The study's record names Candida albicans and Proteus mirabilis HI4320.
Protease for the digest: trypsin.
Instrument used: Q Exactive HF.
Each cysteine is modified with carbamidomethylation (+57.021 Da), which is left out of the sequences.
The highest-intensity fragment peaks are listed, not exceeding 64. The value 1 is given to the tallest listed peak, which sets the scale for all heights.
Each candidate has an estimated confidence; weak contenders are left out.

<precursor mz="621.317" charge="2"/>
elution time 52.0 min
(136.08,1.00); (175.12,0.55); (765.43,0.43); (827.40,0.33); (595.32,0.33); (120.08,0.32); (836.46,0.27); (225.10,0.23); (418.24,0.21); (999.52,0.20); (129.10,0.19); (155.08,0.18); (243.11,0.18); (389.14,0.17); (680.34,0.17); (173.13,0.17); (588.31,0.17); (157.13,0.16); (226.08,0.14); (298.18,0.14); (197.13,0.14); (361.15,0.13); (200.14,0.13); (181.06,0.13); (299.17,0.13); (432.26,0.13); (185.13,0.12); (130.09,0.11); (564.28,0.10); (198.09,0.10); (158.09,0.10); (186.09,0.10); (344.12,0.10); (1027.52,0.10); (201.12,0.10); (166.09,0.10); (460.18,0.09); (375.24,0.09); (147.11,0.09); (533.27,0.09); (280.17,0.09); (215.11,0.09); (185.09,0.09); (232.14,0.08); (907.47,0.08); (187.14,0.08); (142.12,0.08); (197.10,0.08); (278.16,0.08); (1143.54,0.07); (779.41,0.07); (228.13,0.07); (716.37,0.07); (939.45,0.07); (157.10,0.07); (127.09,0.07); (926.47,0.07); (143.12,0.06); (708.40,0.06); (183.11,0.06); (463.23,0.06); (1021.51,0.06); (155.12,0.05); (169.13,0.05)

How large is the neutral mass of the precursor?
The calculation (m/z − 1.00728) × 2 returns 1240.619 Da.

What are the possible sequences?
QNYAGIYTVGR, 0.99

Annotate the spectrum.
| m/z | ion |
|---|---|
| 136.08 | imm Y |
| 175.12 | y1 |
| 765.43 | y7 |
| 595.32 | y5 |
| 836.46 | y8 |
| 225.10 | b2-H2O |
| 999.52 | y9 |
| 129.10 | internal VG-CO |
| 243.11 | b2 |
| 389.14 | b3-NH3 |
| 173.13 | internal TV-CO |
| 226.08 | b2-NH3 |
| 432.26 | y4 |
| 158.09 | y1-NH3 |
| 201.12 | internal TV |
| 460.18 | b4-NH3 |
| 215.11 | a2 |
| 232.14 | y2 |
| 157.10 | internal VG |
| 708.40 | y6 |
| 183.11 | internal TV-H2O |

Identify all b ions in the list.
b2.

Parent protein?
Peptidase B (pepB, B4EZU1, Proteus mirabilis), residues 156 to 166.